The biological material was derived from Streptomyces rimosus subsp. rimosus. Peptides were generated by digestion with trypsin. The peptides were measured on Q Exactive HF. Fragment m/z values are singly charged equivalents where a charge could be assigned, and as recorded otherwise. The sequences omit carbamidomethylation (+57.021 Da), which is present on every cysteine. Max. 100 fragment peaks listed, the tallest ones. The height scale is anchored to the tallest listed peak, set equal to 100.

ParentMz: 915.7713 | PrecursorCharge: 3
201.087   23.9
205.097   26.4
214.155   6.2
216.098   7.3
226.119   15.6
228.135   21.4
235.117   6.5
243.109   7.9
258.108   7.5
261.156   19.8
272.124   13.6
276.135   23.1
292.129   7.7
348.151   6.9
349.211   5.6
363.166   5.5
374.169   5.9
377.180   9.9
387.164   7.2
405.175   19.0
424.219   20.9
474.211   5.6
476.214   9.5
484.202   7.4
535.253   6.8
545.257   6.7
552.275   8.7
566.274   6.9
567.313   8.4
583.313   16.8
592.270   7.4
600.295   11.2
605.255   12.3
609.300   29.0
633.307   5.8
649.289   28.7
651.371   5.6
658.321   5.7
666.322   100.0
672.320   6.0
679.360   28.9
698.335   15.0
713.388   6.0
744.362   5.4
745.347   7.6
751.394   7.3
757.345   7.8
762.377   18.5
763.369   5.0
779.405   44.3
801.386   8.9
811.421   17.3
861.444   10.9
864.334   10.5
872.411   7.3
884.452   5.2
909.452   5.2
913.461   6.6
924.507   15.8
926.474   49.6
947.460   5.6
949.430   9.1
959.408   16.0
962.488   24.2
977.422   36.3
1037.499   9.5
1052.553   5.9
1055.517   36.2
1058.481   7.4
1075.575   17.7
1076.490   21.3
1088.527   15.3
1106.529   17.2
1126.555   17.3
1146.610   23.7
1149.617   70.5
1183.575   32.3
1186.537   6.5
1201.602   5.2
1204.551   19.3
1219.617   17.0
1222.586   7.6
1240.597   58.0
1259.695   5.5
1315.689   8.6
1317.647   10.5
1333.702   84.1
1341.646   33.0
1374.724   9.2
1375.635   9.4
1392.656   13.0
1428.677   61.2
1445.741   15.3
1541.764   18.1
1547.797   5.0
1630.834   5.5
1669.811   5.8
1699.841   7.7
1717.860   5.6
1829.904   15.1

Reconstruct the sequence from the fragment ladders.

A neutral mass of 2744.292 Da follows from the precursor at m/z 915.7713 with charge 3+.

Take water plus a proton (19.018) as the start and read the y series from the C-terminus:
y2 261.156: +242.138 = a mass that would fit E + L/I, or K + N
y3 424.219: +163.063 = Y
y4 552.275: +128.056 = Q
y5 609.300: +57.025 = G
y6 666.322: +57.022 = G
y7 779.405: +113.083 = L/I
y8 926.474: +147.069 = F
y9 1055.517: +129.043 = E
y10 1126.555: +71.038 = A
y11 1183.575: +57.020 = G
y12 1240.597: +57.022 = G
y13 1341.646: +101.049 = T
y14 1428.677: +87.031 = S
y15 1541.764: +113.087 = L/I
y16 1669.811: +128.047 = Q
Whole peptide (MH+) minus the last y ion: 1075.49 = unidentified residues

Series: b; read from: N-terminus; start: a proton (1.007):
b2 205.097: +204.090 = a mass that would fit F + G
b3 276.135: +71.038 = A
b4 405.175: +129.040 = E
b5 476.214: +71.039 = A
b6 605.255: +129.041 = E
b(n) 864.334: +259.079 = unidentified residues
b(n) 977.422: +113.088 = L/I
b(n) 1076.490: +99.068 = V
b(n) 1204.551: +128.061 = Q

Reading, N- to C-terminus: <204.090>AEAE<259.079>LVQLSTGGAEFLGGQY<242.138> (unresolved stretches are given as masses). Mass does not tell L from I, so L stands for either.

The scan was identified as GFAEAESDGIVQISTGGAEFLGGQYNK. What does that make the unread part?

204.090 = GF (calculated 204.090)
259.079 = SDG (calculated 259.080)
242.138 = NK (calculated 242.138)
Its calculated mass is 2744.293 Da, and the precursor gives 2744.292.

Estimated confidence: 99%
Identified fragments:
- AE internal, 201.09
- b2, 205.10
- TGG internal, 216.10
- VQ internal, 228.14
- GGQ internal, 243.11
- GAE internal, 258.11
- y2, 261.16
- AEA internal, 272.12
- b3, 276.14
- QY internal, 292.13
- a4, 377.18
- b4-H2O, 387.16
- b4, 405.18
- y3, 424.22
- b5, 476.21
- y4-NH3, 535.25
- y4, 552.28
- y5-NH3, 592.27
- b6, 605.26
- y5, 609.30
- y6-NH3, 649.29
- y6, 666.32
- y7-NH3, 762.38
- y7, 779.41
- b9, 864.33
- y8-NH3, 909.45
- y8, 926.47
- a10, 949.43
- b10-H2O, 959.41
- b10, 977.42
- y9-H2O, 1037.50
- y9, 1055.52
- b11-H2O, 1058.48
- b11, 1076.49
- y10, 1126.56
- y11, 1183.58
- b12-H2O, 1186.54
- b12, 1204.55
- y12-H2O, 1222.59
- y12, 1240.60
- y13, 1341.65
- y14, 1428.68
- y15, 1541.76
- y16, 1669.81